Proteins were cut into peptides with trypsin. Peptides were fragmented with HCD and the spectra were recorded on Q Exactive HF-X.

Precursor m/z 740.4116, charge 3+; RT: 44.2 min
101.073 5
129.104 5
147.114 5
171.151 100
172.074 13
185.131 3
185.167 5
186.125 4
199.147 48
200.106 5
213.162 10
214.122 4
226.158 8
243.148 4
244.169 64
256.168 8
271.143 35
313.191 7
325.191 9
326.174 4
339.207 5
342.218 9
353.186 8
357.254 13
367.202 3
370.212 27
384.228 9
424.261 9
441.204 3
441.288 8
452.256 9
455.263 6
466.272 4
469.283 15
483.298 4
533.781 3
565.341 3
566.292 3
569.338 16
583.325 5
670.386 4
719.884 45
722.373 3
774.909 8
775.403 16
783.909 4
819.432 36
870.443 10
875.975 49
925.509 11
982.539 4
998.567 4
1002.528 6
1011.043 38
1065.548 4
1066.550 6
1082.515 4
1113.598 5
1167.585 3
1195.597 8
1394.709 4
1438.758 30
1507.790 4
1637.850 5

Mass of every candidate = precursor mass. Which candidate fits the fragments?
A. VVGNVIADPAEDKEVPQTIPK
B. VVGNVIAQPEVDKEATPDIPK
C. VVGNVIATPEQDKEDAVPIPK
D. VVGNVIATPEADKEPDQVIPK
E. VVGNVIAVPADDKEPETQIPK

Selected: B, VVGNVIAQPEVDKEATPDIPK.

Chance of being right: 99%
Fragment annotation:
ion	m/z
imm Q	101.073
y1-H2O	129.104
y1	147.114
a2	171.151
internal-GN	172.074
internal-IA	185.131
internal-VI-CO	185.167
internal-NV-CO	186.125
b2	199.147
internal-AQ	200.106
internal-VI	213.162
internal-NV	214.122
y2-H2O	226.158
y2	244.169
b3	256.168
internal-VGN	271.143
internal-IAQ	313.191
internal-PEV	326.174
a4	342.218
b4-NH3	353.186
y3	357.254
b4	370.212
internal-GNVI	384.228
internal-PEVD	441.204
a5	441.288
b5-NH3	452.256
b5	469.283
b6-NH3	565.341
y5	569.338
y6	670.386
y13++	719.884
y14-H2O++	774.909
y14-NH3++	775.403
y14++	783.909
y15++	819.432
y16++	875.975
y17++	925.509
y18++	982.539
y9	998.567
y19-NH3++	1002.528
y19++	1011.043
y10	1113.598
y13	1438.758
y15	1637.850